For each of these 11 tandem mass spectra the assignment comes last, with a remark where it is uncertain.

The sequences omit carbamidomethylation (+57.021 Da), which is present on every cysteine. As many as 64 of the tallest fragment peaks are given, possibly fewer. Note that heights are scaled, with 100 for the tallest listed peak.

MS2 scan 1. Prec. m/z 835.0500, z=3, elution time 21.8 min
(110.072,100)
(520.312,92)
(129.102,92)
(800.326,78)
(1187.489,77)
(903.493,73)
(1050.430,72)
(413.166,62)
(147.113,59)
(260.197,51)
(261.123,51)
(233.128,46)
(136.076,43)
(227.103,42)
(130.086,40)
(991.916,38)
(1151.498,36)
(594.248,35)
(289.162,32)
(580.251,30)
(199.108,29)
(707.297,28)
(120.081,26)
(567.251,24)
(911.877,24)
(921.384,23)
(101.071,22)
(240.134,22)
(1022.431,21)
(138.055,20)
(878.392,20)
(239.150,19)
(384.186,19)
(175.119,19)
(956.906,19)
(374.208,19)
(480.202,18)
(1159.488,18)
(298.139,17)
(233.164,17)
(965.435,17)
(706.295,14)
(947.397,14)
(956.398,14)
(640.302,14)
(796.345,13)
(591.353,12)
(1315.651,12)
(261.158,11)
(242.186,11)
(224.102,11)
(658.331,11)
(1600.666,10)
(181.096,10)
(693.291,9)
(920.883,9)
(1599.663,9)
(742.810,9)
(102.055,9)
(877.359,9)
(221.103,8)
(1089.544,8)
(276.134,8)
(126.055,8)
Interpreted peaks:
ion	m/z
imm(Q)	101.071
imm(E)	102.055
imm(H)	110.072
y1-H2O	129.102
y1-NH3	130.086
imm(Y)	136.076
y1	147.113
internal PE-CO	199.108
internal PE	227.103
internal PY-CO	233.128
internal AAP	240.134
y2-H2O	242.186
y2	260.197
internal PY	261.123
internal PEA	298.139
internal PYL	374.208
internal PGSAA	384.186
internal PEAD	413.166
b3	480.202
y4	520.312
y5	591.353
b9(2+)	594.248
y13(2+)	658.331
b5	706.295
b11(2+)	707.297
b12(2+)	742.810
b13(2+)	800.326
b15(2+)	877.359
y9	903.493
b16-H2O(2+)	911.877
b16(2+)	920.883
b7	921.384
b17-H2O(2+)	947.397
b17(2+)	956.398
b17(2+)+i	956.906
b18(2+)	991.916
a8	1022.431
b8	1050.430
a9	1159.488
b9	1187.489
y13	1315.651
b13	1599.663
b13+i	1600.666
Ranking: {"YCRPESQEHPEADPGSAAPYLK selected as M+1": 0.90}
Theoretical neutral mass: 2501.1281 Da
Explained intensity: 80%

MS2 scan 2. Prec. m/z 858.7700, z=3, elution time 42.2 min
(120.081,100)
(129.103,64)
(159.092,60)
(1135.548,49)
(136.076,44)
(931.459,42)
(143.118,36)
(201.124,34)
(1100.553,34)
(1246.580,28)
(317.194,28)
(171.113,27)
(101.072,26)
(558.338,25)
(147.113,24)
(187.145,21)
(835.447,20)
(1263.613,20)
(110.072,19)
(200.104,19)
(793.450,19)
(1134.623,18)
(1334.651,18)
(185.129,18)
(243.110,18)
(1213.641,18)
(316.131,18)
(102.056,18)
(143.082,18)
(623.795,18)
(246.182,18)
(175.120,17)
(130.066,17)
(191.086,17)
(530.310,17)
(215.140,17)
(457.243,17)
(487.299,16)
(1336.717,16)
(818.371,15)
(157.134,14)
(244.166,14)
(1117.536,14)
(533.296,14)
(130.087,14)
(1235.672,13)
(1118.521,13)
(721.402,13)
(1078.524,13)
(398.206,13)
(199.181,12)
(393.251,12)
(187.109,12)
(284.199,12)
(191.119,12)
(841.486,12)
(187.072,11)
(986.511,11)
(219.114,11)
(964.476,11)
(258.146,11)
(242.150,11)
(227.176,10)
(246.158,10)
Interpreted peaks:
ion	m/z
imm(Q)	101.072
imm(E)	102.056
imm(Y)	136.076
a2	143.118
b2	171.113
y1	175.120
internal AGI	242.150
y2	246.158
b3	258.146
internal LLG	284.199
y3	317.194
b5-H2O	398.206
y5	487.299
y6	558.338
y12-NH3(2+)	623.795
y7	721.402
y8	835.447
b9	841.486
y10	1078.524
y11-H2O	1117.536
y11-NH3	1118.521
y11	1135.548
y12-NH3	1246.580
y12	1263.613
y13	1334.651
Ranking: {"AVSSAIAQLLGEVAQGNENYAGIAAR selected as M+1": 0.85, "another sequence or form": 0.15}
Theoretical neutral mass: 2572.3245 Da
Explained intensity: 38%

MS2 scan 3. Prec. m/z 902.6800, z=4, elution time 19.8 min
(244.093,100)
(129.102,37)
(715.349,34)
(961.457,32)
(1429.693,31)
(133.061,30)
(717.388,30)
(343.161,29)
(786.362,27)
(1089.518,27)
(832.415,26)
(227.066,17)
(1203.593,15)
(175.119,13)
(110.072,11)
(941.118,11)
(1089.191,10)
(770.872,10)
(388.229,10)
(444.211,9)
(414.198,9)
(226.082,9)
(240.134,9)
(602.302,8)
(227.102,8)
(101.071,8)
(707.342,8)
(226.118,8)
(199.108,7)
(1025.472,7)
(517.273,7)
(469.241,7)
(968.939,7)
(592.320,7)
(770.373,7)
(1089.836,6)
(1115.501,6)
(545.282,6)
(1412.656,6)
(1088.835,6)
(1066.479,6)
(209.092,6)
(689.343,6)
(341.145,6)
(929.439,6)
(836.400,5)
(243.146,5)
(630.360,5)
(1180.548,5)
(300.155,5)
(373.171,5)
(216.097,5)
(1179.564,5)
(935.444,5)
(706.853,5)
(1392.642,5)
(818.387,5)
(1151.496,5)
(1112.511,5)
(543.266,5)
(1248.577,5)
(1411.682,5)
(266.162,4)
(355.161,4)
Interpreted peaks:
ion	m/z
imm(Q)	101.071
imm(H)	110.072
y1	175.119
internal PT	199.108
internal PE-H2O	209.092
a2	216.097
b2-H2O	226.082
internal QP	226.118
b2-NH3	227.066
internal PE	227.102
internal NK	243.146
b2	244.093
internal HK	266.162
internal VAE	300.155
internal PEN	341.145
b3	343.161
internal QPE	355.161
internal EKD	373.171
y3	388.229
b4	414.198
internal AEKD	444.211
internal PENK	469.241
y4	517.273
y9(2+)	545.282
internal PTQHK	592.320
y10(2+)	602.302
y5	630.360
b12(2+)	689.343
y12(2+)	715.349
y6	717.388
y13-H2O(2+)	770.373
y13-NH3(2+)	770.872
b7	786.362
y7	832.415
y24(3+)	941.118
y8	961.457
b18(2+)	1025.472
y19(2+)	1115.501
y20(2+)	1179.564
y10	1203.593
y12-H2O	1411.682
y12-NH3	1412.656
y12	1429.693
Ranking: {"DQVAEKDPTQHKEDEGEIQPENKEDSIENVR selected as M+1": 0.90}
Theoretical neutral mass: 3605.6718 Da
Explained intensity: 74%

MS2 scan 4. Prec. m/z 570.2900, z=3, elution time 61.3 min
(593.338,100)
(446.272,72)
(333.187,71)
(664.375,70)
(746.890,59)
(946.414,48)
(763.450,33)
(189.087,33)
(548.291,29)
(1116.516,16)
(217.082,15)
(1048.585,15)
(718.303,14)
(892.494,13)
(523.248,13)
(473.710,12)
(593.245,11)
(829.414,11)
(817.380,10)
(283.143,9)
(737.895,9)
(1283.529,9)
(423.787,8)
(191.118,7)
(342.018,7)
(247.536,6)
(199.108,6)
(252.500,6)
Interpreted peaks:
ion	m/z
a2	189.087
b2	217.082
y3	333.187
y4	446.272
b9(2+)	473.710
b10(2+)	523.248
y5	593.338
y6	664.375
b7	718.303
y14-H2O(2+)	737.895
y14(2+)	746.890
y7	763.450
b8	817.380
y8	892.494
b9	946.414
y10	1048.585
b11	1116.516
Ranking: {"SENSDKGVEVAFLGTR": 0.99}
Theoretical neutral mass: 1707.8428 Da
Explained intensity: 84%

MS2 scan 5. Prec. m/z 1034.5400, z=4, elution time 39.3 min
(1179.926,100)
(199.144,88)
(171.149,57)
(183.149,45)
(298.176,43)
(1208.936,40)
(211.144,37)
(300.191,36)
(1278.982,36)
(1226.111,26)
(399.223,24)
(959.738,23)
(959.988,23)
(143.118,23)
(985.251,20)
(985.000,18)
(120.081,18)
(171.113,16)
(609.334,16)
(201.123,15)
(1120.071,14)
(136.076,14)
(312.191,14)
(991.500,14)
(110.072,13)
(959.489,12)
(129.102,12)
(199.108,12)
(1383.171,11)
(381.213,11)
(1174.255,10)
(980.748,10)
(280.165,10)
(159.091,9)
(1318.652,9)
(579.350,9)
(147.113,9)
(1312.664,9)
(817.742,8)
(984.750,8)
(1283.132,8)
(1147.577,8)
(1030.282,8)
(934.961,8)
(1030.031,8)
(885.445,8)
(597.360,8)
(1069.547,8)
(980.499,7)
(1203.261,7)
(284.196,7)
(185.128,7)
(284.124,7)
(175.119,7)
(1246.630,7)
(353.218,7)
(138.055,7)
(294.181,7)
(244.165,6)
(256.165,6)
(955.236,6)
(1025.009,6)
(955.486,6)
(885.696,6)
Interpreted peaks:
ion	m/z
imm(H)	110.072
imm(Y)	136.076
imm(W)	159.091
internal TP-CO	171.113
a2	171.149
y1	175.119
internal PL-CO	183.149
internal TP	199.108
b2	199.144
internal VT	201.123
internal PL	211.144
internal VTP-H2O	280.165
internal TPL-H2O	294.181
internal VTP	298.176
b3	300.191
internal TPL	312.191
internal TPLS	399.223
b6-H2O	579.350
b6	597.360
y5	609.334
y22(3+)	817.742
y16(2+)	934.961
y35(4+)	959.489
y35(4+)+i	959.738
y35(4+)+2i	959.988
y36(4+)	984.750
y36(4+)+i	985.000
y36(4+)+2i	985.251
y17(2+)	991.500
p-NH3(4+)	1030.031
p-NH3(4+)+i	1030.282
y19(2+)	1069.547
y20(2+)	1120.071
y31(3+)	1147.577
y32(3+)	1179.926
y33(3+)	1208.936
y22(2+)	1226.111
y34(3+)	1246.630
y35(3+)	1278.982
y23(2+)	1283.132
y36(3+)	1312.664
y24(2+)	1318.652
y25(2+)	1383.171
Ranking: {"VVTPLSPPTNLHLEANPDTGVLTVSWERSTTPDITGYR selected as M+1": 0.85, "another sequence or form": 0.15}
Theoretical neutral mass: 4133.1069 Da
Explained intensity: 83%

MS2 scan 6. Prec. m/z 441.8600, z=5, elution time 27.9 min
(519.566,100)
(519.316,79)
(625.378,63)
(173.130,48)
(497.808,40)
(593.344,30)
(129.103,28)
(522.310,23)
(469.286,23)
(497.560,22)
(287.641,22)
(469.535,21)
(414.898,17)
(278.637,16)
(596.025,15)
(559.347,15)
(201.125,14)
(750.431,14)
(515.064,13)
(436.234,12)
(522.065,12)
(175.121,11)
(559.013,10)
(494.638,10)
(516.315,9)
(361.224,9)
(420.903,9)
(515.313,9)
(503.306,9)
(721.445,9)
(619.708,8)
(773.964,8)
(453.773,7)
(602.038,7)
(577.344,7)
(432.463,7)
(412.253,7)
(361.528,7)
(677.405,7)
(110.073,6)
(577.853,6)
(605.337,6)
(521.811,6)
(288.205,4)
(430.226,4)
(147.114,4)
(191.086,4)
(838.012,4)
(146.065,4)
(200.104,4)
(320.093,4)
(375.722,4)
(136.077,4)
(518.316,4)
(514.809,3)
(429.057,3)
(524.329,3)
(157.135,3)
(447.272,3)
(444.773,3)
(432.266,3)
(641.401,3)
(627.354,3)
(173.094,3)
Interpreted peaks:
ion	m/z
y1	175.121
a2	191.086
y2	288.205
y6(2+)	361.224
y13(3+)	516.315
y4	522.310
y14(3+)	559.013
y14(3+)+i	559.347
y5	593.344
y16(3+)	625.378
y6	721.445
y13(2+)	773.964
y14(2+)	838.012
Ranking: {"MSLAQKKDRVAQKKASFLR": 0.90}
Theoretical neutral mass: 2204.2576 Da
Explained intensity: 23%

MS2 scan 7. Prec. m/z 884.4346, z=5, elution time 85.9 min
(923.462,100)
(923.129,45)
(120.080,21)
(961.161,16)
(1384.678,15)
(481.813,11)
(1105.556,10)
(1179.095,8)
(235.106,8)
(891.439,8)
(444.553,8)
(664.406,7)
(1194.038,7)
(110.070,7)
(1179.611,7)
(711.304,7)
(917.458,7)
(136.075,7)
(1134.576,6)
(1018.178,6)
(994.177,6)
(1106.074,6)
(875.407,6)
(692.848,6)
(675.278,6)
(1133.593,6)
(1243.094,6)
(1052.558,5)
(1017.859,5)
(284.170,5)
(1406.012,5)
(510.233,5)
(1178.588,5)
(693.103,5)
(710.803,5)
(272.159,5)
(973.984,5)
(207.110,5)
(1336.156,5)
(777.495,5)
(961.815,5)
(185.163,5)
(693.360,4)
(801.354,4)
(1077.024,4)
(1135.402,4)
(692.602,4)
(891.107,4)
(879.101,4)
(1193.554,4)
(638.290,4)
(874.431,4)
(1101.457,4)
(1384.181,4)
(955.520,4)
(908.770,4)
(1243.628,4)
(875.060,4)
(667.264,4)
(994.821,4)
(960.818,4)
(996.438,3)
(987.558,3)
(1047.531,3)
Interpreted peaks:
ion	m/z
imm(H)	110.070
imm(F)	120.080
imm(Y)	136.075
a2	207.110
b2	235.106
internal TAV	272.159
y2	284.170
b4	510.233
b5	638.290
y6	664.406
y7	777.495
b6	801.354
y24(3+)	891.107
y24(3+)+i	891.439
y25(3+)	923.462
y26(3+)	961.161
y27(3+)	994.177
y28(3+)	1017.859
y19(2+)	1077.024
b9-H2O	1101.457
y20(2+)	1105.556
y21(2+)	1179.095
y24(2+)	1336.156
y25(2+)	1384.678
Ranking: {"AYFQQYGCTFTAVIPTNVFGPHDNFN(+0.98)IEDGHVLPGLIHK": 0.40, "AYFQQYGCTFTAVIPTNVFGPHDN(+0.98)FNIEDGHVLPGLIHK": 0.40, "AYFQQYGCTFTAVIPTN(+0.98)VFGPHDNFNIEDGHVLPGLIHK": 0.10, "another sequence or form": 0.10}
These differ only in where the modification sits.

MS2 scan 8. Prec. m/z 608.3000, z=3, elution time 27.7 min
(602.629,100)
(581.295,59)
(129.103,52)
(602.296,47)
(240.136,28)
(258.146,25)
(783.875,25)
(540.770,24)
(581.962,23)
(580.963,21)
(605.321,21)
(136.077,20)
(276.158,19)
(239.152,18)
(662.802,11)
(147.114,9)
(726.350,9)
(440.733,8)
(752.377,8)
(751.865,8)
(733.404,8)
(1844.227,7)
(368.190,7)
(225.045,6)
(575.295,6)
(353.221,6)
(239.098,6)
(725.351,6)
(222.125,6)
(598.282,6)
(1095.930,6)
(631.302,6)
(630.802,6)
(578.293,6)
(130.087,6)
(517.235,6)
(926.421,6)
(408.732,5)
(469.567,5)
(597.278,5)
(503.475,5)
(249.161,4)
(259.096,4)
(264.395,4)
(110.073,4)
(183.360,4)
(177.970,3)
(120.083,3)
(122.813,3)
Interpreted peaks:
ion	m/z
y1-H2O	129.103
y1-NH3	130.087
y1	147.114
b2-H2O	239.152
b2-NH3	240.136
y2-H2O	258.146
internal EE	259.096
y2	276.158
b3-NH3	353.221
y7-CH4SO(2+)	408.732
y7(2+)	440.733
y9(2+)	540.770
y10(2+)	598.282
p-H2O(3+)	602.296
p-NH3(3+)	602.629
y5	605.321
y11-CH4SO(2+)	630.802
y11-CH4SO(2+)+i	631.302
y11(2+)	662.802
b6-H2O	725.351
b6-NH3	726.350
y6	733.404
y13(2+)	783.875
b8-NH3	926.421
Ranking: {"QKLEEDAEM(+15.99)KSLEEK": 0.99}
Theoretical neutral mass: 1821.8666 Da
Explained intensity: 66%

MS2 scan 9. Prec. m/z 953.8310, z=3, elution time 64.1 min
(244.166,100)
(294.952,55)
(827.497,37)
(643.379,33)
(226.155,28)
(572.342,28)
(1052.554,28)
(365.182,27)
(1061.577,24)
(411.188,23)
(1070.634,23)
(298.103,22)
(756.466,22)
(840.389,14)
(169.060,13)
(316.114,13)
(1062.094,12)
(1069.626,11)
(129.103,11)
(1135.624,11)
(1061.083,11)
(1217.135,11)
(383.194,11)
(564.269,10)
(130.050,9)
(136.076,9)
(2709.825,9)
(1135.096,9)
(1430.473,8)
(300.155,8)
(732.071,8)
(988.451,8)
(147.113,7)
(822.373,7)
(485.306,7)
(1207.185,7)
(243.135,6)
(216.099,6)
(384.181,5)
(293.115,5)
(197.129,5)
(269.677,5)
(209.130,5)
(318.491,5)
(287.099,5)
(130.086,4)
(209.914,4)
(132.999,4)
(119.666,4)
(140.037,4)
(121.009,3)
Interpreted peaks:
ion	m/z
y1-H2O	129.103
y1-NH3	130.086
imm(Y)	136.076
y1	147.113
b2-H2O	169.060
internal TN	216.099
y2-H2O	226.155
internal EL	243.135
y2	244.166
b3-H2O	298.103
internal GEL	300.155
b3	316.114
b4-H2O	411.188
y5	572.342
y6	643.379
y7	756.466
y8	827.497
y19(2+)	1061.083
y19(2+)+i	1061.577
y10	1069.626
Ranking: {"EGELYFPEDREVNLVELALATNIPK": 0.90}
Theoretical neutral mass: 2858.4702 Da
Explained intensity: 56%

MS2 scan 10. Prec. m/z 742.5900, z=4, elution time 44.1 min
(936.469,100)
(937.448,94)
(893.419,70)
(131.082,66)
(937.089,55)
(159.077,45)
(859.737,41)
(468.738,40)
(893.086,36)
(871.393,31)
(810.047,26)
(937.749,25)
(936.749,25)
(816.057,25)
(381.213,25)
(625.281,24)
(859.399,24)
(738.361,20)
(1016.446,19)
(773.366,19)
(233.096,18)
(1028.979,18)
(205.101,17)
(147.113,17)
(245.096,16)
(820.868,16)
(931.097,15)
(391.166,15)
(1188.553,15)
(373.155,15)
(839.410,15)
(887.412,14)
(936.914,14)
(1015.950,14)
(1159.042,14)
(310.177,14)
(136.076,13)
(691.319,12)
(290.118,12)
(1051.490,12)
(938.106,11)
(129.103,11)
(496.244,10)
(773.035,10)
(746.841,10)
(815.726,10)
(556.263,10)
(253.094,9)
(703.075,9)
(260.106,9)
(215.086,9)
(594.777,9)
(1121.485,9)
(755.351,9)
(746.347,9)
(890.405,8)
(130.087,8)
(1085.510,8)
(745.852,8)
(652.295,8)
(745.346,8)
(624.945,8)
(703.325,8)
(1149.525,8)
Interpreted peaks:
ion	m/z
y1-H2O	129.103
y1-NH3	130.087
a2	131.082
imm(Y)	136.076
y1	147.113
b2	159.077
internal MT-CO	205.101
internal MT-H2O	215.086
internal MT	233.096
internal DH	253.094
b3	290.118
y2	310.177
b4-H2O	373.155
y3	381.213
b4	391.166
y8(2+)	468.738
y4	496.244
internal PTIED	556.263
y10(2+)	594.777
y5	625.281
y11(2+)	652.295
y23(4+)	703.075
y23(4+)+i	703.325
y6	738.361
y19(3+)	773.035
y19(3+)+i	773.366
y20(3+)	816.057
y7	839.410
y21(3+)	859.737
b15(2+)	890.405
y22(3+)	893.419
y8	936.469
y23(3+)	937.089
b17(2+)	1016.446
y17(2+)	1028.979
y9	1051.490
y18(2+)	1085.510
y19(2+)	1159.042
y10	1188.553
Ranking: {"SAMTMQ(+0.98)FISHRFPEDHDPTIEDAYK": 0.75, "SAMTMQFISHRFPEDHDPTIEDAYK selected as M+1": 0.20}
The extra dalton could be deamidation or an isotope peak.

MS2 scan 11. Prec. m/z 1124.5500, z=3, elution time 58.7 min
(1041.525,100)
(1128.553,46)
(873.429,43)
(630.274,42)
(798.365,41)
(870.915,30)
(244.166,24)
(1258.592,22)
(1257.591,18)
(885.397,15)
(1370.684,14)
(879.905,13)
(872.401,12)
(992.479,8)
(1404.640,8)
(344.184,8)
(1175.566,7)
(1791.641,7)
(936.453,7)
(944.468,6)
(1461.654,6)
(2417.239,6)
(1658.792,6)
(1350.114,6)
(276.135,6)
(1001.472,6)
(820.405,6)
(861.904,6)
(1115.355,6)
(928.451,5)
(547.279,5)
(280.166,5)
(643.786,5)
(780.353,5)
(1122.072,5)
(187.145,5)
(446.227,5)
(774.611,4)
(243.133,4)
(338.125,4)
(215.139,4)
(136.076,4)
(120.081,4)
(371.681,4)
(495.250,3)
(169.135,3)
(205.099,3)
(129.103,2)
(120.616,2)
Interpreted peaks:
ion	m/z
imm(F)	120.081
y1-H2O	129.103
imm(Y)	136.076
internal TI-CO	187.145
b2	205.099
internal TI	215.139
internal IE	243.133
y2	244.166
b3	276.135
internal TIE	344.184
y4	446.227
y5	547.279
b7-NH3	780.353
b16-H2O(2+)	870.915
y9	873.429
b16(2+)	879.905
b17(2+)	936.453
y10	944.468
b18-NH3(2+)	992.479
y11	1041.525
y12	1128.553
b10	1175.566
y13	1257.591
y13+i	1258.592
y14	1370.684
b12	1404.640
b13	1461.654
Ranking: {"FGAYMQVHIQNDGPVTIELESPAPGTATSDPK selected as M+1": 0.90}
Theoretical neutral mass: 3369.6187 Da
Explained intensity: 67%

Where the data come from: Organism: Homo sapiens. The sample was digested using trypsin. Fragmentation type: HCD.